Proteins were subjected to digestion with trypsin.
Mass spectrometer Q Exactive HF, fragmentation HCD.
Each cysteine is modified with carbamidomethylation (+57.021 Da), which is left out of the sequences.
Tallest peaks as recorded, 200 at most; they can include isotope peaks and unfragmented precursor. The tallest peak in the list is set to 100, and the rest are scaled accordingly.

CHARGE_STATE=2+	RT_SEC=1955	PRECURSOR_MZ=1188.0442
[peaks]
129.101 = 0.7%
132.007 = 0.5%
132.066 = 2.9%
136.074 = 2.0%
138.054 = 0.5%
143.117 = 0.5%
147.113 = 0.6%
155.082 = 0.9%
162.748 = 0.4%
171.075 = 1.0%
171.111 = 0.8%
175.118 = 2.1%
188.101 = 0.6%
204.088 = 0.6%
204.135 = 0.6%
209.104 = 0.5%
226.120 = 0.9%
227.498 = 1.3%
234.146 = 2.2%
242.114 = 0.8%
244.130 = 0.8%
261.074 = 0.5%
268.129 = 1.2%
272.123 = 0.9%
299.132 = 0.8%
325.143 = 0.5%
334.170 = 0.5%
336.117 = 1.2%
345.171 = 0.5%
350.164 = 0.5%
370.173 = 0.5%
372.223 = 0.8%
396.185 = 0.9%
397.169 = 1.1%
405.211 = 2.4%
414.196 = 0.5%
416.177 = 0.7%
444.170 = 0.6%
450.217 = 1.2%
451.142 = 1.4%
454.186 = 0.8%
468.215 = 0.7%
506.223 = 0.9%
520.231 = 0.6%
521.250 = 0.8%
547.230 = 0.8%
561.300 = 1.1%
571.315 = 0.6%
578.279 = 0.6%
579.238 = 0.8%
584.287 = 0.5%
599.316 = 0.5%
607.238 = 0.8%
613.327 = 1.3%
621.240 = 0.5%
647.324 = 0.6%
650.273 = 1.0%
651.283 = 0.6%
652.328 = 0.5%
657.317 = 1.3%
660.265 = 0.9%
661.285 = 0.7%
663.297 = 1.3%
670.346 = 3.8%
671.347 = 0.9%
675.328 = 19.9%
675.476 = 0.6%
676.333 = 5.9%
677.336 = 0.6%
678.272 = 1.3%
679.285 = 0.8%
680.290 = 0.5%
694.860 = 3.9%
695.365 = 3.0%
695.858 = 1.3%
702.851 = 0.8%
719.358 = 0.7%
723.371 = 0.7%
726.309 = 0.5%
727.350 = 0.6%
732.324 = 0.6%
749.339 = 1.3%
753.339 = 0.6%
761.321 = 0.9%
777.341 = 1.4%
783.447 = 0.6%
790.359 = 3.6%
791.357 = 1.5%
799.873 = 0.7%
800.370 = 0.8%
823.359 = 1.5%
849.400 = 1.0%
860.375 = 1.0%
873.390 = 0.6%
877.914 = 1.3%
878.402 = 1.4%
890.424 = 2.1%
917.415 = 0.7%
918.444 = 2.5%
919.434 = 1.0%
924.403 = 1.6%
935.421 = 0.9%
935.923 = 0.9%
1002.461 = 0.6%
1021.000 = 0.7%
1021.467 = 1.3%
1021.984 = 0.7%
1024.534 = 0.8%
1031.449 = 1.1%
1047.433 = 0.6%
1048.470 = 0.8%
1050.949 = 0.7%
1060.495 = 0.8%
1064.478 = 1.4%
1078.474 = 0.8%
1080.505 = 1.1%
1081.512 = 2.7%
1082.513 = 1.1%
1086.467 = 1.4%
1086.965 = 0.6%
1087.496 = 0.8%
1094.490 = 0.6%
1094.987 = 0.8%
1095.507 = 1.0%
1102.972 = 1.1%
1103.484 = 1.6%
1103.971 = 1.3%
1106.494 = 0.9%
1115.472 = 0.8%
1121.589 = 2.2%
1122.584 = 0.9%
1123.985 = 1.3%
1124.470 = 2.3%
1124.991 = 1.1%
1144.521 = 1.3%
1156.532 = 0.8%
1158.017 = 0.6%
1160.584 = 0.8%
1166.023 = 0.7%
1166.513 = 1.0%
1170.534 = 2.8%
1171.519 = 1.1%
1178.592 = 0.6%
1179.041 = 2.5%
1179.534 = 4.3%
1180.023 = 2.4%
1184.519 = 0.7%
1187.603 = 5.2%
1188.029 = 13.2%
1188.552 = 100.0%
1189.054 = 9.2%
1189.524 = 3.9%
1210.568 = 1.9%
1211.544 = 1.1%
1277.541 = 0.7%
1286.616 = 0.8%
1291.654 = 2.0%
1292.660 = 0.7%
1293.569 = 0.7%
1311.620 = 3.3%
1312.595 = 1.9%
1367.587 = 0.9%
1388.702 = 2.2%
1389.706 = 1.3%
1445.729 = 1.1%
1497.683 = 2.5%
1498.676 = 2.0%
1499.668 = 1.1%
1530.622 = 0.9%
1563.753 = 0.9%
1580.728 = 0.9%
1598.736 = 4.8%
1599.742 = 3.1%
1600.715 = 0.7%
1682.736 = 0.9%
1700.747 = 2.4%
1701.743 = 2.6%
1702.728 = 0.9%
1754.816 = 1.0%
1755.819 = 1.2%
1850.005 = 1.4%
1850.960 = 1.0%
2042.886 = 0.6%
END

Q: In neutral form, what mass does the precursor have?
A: The value is 2374.074 Da, the product of (m/z − 1.00728) and 2.

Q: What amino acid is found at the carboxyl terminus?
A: The residue is lysine (K).

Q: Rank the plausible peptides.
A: VAYGDDGVTWTEYKDPGASESK
Match probability: 0.99
Runners-up: n/a

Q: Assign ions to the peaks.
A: 129.101 [y1-H2O+], 136.074 [immonium Y], 143.117 [a2+], 147.113 [y1+], 155.082 [int(PG)], 171.111 [b2+], 226.120 [int(PGA)], 234.146 [y2+], 244.130 [int(KD)], 272.123 [int(DGV)], 334.170 [b3+], 336.117 [int(YGD)], 345.171 [y3-H2O+], 450.217 [y4+], 451.142 [int(YGDD)], 506.223 [b5+], 521.250 [y5+], 578.279 [y6+], 621.240 [b6+], 650.273 [a7+], 657.317 [y7-H2O+], 660.265 [b7-H2O+], 675.328 [y7+], 676.333 [y7+ isotope], 677.336 [y7+ 2nd isotope], 678.272 [b7+], 749.339 [y13++], 777.341 [b8+], 790.359 [y8+], 791.357 [y8+ isotope], 799.873 [y14++], 800.370 [y14++ isotope], 849.400 [y15++], 860.375 [b9-H2O+], 877.914 [y16++], 878.402 [b9+], 918.444 [y9+], 935.421 [y17++], 935.923 [y17++ isotope], 1021.467 [y19++], 1064.478 [b10+], 1081.512 [y10+], 1082.513 [y10+ isotope], 1094.490 [y20-NH3++], 1094.987 [y20-NH3++ isotope], 1102.972 [y20++], 1179.041 [prec-H2O++], 1179.534 [prec-NH3++], 1188.029 [prec++], 1210.568 [y11+], 1293.569 [y12-H2O+], 1311.620 [y12+], 1497.683 [y13+], 1498.676 [y13+ isotope], 1499.668 [y13+ 2nd isotope], 1580.728 [y14-H2O+], 1598.736 [y14+], 1599.742 [y14+ isotope], 1682.736 [b15-H2O+], 1700.747 [b15+], 1701.743 [b15+ isotope], 1754.816 [y16+], 1755.819 [y16+ isotope]

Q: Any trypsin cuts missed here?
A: Yes, 1; the enzyme did not cut after K14.

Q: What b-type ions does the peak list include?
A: b2, b3, b5, b6, b7, b8, b9, b10 and b15.

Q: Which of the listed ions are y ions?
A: y1, y2, y4, y5, y6, y7, y8, y9, y10, y11, y12, y13, y14, y15, y16, y17, y19 and y20.